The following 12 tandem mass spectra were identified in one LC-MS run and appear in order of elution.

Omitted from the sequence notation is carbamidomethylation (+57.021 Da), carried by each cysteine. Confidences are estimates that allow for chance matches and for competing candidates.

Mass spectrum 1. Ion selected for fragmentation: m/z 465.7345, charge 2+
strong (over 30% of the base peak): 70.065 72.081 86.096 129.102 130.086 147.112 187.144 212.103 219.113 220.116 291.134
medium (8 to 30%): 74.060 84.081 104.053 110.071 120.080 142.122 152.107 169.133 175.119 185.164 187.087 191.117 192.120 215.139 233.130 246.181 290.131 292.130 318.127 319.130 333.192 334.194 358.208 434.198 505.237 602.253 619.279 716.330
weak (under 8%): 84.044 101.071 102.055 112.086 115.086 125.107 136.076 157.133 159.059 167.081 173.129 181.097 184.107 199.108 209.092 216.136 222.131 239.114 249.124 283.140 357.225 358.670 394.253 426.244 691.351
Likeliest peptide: LTPNAGSDR, 99%
Calculated mass: 929.4567 Da
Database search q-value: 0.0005
Precursor neutral mass: 929.454 Da
Matched peaks: 175.119 is y1, 434.198 is y4, 505.237 is y5, 619.279 is y6, 716.330 is y7, 358.670 is y7^2, 215.139 is b2, 209.092 is y4-NH3^2, 602.253 is y6-NH3, 187.144 is a2, 283.140 is internal-PNA, 70.065 is imm(P), 74.060 is imm(T), 86.096 is imm(L/I), 112.086 is imm(R-NH3)

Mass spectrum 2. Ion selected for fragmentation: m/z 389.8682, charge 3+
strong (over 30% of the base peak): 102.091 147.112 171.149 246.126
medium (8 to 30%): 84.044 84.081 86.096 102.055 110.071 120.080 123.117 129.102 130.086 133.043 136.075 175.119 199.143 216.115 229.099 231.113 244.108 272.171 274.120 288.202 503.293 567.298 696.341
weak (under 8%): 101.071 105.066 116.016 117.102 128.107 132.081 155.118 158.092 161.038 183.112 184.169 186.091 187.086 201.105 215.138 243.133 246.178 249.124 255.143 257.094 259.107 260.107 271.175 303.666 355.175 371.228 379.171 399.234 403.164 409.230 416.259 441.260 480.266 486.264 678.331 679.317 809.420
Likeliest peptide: VVCLESAHPR, 99%
Calculated mass: 1166.5866 Da
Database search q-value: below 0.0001
Precursor neutral mass: 1166.583 Da
Matched peaks: 175.119 is y1, 272.171 is y2, 409.230 is y3, 480.266 is y4, 567.298 is y5, 696.341 is y6, 809.420 is y7, 199.143 is b2, 158.092 is y1-NH3, 255.143 is y2-NH3, 678.331 is y6-H2O, 679.317 is y6-NH3, 171.149 is a2, 403.164 is internal-CLE, 84.044 is imm(E-H2O), 86.096 is imm(L/I), 102.055 is imm(E), 110.071 is imm(H), 133.043 is imm(C(cam))

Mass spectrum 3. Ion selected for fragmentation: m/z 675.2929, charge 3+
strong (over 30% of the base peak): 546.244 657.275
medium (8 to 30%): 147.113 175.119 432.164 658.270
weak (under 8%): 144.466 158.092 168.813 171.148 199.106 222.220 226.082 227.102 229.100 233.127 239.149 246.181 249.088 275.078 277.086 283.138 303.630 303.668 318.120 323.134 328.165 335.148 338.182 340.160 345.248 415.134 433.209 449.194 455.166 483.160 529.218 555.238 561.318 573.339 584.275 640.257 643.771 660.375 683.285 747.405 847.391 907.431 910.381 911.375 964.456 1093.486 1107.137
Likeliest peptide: AM[Oxidation]HQAQTM[Oxidation]EGCSSPMVVK, 90%
Calculated mass: 2022.8631 Da
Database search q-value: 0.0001
Precursor neutral mass: 2022.857 Da
Matched peaks: 147.113 is y1, 246.181 is y2, 345.248 is y3, 573.339 is y5, 660.375 is y6, 747.405 is y7, 907.431 is y8, 964.456 is y9, 1093.486 is y10, 555.238 is b5, 683.285 is b6

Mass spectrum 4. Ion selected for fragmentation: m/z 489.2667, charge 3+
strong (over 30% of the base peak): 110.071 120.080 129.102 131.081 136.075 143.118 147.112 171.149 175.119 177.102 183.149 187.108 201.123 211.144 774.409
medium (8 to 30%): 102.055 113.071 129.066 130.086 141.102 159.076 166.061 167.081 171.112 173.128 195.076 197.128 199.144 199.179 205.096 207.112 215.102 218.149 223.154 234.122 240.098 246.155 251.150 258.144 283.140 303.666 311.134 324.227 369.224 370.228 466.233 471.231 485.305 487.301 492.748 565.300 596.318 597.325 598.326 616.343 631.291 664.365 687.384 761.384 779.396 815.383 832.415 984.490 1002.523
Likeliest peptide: ASPLLPANHVTM[Oxidation]AK, 90%
Calculated mass: 1464.7759 Da
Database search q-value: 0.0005
Precursor neutral mass: 1464.778 Da
Matched peaks: 147.112 is y1, 218.149 is y2, 466.233 is y4, 565.300 is y5, 984.490 is y9, 492.748 is y9^2, 159.076 is b2, 129.102 is y1-H2O, 130.086 is y1-NH3, 201.123 is y2-NH3, 597.325 is y11-NH3^2, 131.081 is a2, 283.140 is internal-PAN, 324.227 is internal-PLL, 110.071 is imm(H)

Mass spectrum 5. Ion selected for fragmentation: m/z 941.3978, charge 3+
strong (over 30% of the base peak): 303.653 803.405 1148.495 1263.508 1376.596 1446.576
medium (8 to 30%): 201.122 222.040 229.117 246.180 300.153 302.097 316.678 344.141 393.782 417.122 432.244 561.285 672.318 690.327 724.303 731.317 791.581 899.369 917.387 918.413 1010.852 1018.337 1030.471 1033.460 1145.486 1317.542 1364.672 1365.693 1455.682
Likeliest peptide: KKEDDDGEIDDGEIDDDDLEEGEVK, 99%
Calculated mass: 2821.1785 Da
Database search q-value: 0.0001
Precursor neutral mass: 2821.172 Da
Matched peaks: 246.180 is y2, 432.244 is y4, 561.285 is y5, 690.327 is y6, 803.405 is y7, 1033.460 is y9, 1148.495 is y10, 1263.508 is y11, 1376.596 is y12, 731.317 is b6, 917.387 is b8, 1030.471 is b9, 1145.486 is b10, 1317.542 is b12, 1446.576 is b13, 672.318 is y6-H2O, 899.369 is b8-H2O, 201.122 is internal-ID-CO, 229.117 is internal-ID, 300.153 is internal-GEI, 302.097 is internal-DGE, 344.141 is internal-IDD, 417.122 is internal-DDGE

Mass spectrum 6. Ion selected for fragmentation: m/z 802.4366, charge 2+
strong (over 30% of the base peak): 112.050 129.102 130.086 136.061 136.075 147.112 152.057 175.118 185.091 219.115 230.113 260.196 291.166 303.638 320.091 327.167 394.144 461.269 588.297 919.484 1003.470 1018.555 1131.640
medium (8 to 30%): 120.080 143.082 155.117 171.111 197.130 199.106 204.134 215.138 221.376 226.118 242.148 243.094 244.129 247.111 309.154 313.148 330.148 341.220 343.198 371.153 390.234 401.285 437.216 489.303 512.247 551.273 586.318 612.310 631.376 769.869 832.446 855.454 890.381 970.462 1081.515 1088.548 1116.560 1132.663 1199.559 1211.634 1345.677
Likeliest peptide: AATTQLVSNSGLAVSGK, 99%
Calculated mass: 1602.8577 Da
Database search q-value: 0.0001
Precursor neutral mass: 1602.859 Da
Matched peaks: 147.112 is y1, 204.134 is y2, 291.166 is y3, 390.234 is y4, 461.269 is y5, 631.376 is y7, 832.446 is y9, 919.484 is y10, 1018.555 is y11, 1131.640 is y12, 143.082 is b2, 244.129 is b3, 586.318 is b6, 129.102 is y1-H2O, 130.086 is y1-NH3, 226.118 is b3-H2O, 327.167 is b4-H2O, 242.148 is internal-GLA, 341.220 is internal-QLV, 343.198 is internal-TQL

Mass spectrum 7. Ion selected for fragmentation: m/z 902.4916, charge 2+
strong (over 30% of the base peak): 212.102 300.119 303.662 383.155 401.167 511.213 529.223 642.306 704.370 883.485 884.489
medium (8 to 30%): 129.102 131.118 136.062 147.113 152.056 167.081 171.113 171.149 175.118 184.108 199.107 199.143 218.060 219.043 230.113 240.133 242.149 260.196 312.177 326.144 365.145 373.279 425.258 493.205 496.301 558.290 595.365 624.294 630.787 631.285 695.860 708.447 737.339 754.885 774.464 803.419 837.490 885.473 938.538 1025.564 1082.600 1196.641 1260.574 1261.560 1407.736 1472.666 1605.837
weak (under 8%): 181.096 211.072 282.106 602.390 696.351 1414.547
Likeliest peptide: VVPTPNNGSTELVALHR, 99%
Calculated mass: 1802.9639 Da
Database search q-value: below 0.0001
Precursor neutral mass: 1802.969 Da
Matched peaks: 175.118 is y1, 312.177 is y2, 425.258 is y3, 496.301 is y4, 595.365 is y5, 708.447 is y6, 837.490 is y7, 938.538 is y8, 1025.564 is y9, 1082.600 is y10, 1196.641 is y11, 1407.736 is y13, 704.370 is y13^2, 754.885 is y14^2, 1605.837 is y15, 803.419 is y15^2, 199.143 is b2, 695.860 is y13-NH3^2, 171.149 is a2, 326.144 is internal-PNN

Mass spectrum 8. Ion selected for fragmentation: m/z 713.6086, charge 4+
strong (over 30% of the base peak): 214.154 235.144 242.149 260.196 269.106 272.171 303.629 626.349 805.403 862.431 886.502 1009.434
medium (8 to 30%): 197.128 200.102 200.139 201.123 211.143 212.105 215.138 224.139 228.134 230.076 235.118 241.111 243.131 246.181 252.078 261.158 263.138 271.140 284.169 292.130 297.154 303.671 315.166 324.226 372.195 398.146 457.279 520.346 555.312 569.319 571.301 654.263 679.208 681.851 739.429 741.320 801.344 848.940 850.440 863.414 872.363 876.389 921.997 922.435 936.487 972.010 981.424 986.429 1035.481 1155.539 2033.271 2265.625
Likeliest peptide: MHEQQFAHPPLLVLNSFGPHGMHVK, 90%
Calculated mass: 2850.4210 Da
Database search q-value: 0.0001
Precursor neutral mass: 2850.405 Da
Matched peaks: 246.181 is y2, 571.301 is y5, 805.403 is y7, 862.431 is y8, 921.997 is y17^2, 269.106 is b2, 398.146 is b3, 654.263 is b5, 801.344 is b6, 872.363 is b7, 1009.434 is b8, 241.111 is a2, 292.130 is internal-SFG, 297.154 is internal-LNS-H2O, 315.166 is internal-LNS, 324.226 is internal-PLL, 520.346 is internal-PPLLV

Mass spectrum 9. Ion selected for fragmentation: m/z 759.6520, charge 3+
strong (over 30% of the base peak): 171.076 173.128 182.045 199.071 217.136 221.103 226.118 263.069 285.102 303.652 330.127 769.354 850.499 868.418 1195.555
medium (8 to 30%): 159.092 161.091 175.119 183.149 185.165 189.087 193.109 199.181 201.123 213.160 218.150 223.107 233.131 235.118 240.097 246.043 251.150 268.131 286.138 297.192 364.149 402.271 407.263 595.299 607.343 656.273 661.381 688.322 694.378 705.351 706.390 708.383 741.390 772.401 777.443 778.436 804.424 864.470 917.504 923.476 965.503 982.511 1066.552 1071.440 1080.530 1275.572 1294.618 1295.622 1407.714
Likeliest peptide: DM[Oxidation]FDPHGWSEDSYYEALAK, 90%
Calculated mass: 2275.9368 Da
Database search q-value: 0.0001
Precursor neutral mass: 2275.934 Da
Matched peaks: 218.150 is y2, 402.271 is y4, 694.378 is y6, 1275.572 is y11, 263.069 is b2, 201.123 is y2-NH3, 199.071 is b2-CH4SO, 159.092 is imm(W)

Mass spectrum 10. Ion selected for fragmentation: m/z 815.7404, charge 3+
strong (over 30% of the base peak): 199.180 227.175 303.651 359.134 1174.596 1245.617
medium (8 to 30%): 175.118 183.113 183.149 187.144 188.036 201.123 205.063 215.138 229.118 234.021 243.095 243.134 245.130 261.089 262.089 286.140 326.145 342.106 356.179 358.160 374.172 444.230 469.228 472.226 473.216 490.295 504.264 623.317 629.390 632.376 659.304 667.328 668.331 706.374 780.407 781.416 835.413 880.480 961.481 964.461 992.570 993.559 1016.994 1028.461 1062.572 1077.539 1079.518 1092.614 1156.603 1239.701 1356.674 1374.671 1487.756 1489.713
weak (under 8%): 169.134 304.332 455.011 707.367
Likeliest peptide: LLWGDIMELEAPLEESESQKK, 99%
Calculated mass: 2444.2145 Da
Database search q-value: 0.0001
Precursor neutral mass: 2444.199 Da
Matched peaks: 490.295 is y4, 706.374 is y6, 835.413 is y7, 964.461 is y8, 1077.539 is y9, 1174.596 is y10, 1245.617 is y11, 623.317 is y11^2, 1374.671 is y12, 1487.756 is y13, 1016.994 is y18^2, 227.175 is b2, 1356.674 is y12-H2O, 199.180 is a2, 286.140 is internal-GDI, 359.134 is internal-WGD, 374.172 is internal-IME, 469.228 is internal-PLEE
Probable second peptide in the scan: GM[Oxidation]GGAFVLVLYDEIK [z=2] - 205.063 is b2, 504.264 is y4, 667.328 is y5, 780.407 is y6, 992.570 is y8

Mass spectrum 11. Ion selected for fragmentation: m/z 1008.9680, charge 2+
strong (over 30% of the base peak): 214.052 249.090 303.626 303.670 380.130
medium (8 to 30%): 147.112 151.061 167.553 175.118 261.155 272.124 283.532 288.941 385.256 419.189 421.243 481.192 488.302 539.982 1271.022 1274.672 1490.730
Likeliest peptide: TM[Oxidation]MFSEDEALCVVDLLK, 85%; or other, 15%
Calculated mass: 2015.9254 Da
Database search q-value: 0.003
Precursor neutral mass: 2015.921 Da
Matched peaks: 147.112 is y1, 488.302 is y4, 1274.672 is y11, 1490.730 is y13, 249.090 is b2, 380.130 is b3

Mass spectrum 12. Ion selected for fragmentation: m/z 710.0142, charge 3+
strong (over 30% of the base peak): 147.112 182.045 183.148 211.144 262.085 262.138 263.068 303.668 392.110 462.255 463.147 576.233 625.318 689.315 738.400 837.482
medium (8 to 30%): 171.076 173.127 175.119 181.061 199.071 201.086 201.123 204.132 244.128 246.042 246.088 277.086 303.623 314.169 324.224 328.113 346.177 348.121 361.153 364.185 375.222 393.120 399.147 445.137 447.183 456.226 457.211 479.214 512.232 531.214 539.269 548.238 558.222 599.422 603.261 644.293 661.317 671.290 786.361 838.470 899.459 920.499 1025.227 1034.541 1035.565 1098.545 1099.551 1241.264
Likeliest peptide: DM[Oxidation]EALLPLMNM[Oxidation]VIYSIDK, 90%; or DM[Oxidation]EALLPLM[Oxidation]NMVIYSIDK, 10%
Calculated mass: 2127.0302 Da
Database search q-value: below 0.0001
Precursor neutral mass: 2127.021 Da
Matched peaks (best match): 147.112 is y1, 262.138 is y2, 375.222 is y3, 462.255 is y4, 625.318 is y5, 738.400 is y6, 1098.545 is y9, 263.068 is b2, 392.110 is b3, 463.147 is b4, 576.233 is b5, 689.315 is b6, 786.361 is b7, 899.459 is b8, 244.128 is y2-H2O, 920.499 is y8-CH4SO, 1034.541 is y9-CH4SO, 199.071 is b2-CH4SO, 328.113 is b3-CH4SO, 399.147 is b4-CH4SO, 445.137 is b4-H2O, 512.232 is b5-CH4SO, 558.222 is b5-H2O, 548.238 is a5, 661.317 is a6, 173.127 is internal-SI-CO, 183.148 is internal-LP-CO, 201.086 is internal-EA, 201.123 is internal-SI, 211.144 is internal-LP, 246.088 is internal-MN, 262.085 is internal-NM[Oxidation], 277.086 is internal-M[Oxidation]E, 314.169 is internal-EAL, 324.224 is internal-LLP, 346.177 is internal-IYS-H2O, 348.121 is internal-M[Oxidation]EA, 361.153 is internal-NM[Oxidation]V, 364.185 is internal-IYS, 456.226 is internal-PLMN, 479.214 is internal-YSID, 603.261 is internal-PLMNM[Oxidation], 1099.551 is y9 13C

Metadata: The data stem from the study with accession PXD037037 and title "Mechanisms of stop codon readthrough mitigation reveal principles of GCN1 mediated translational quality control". Species in the dataset: Caenorhabditis elegans and Homo sapiens. Proteins were subjected to digestion with trypsin. Precursors were fragmented using HCD; instrument: Q Exactive HF.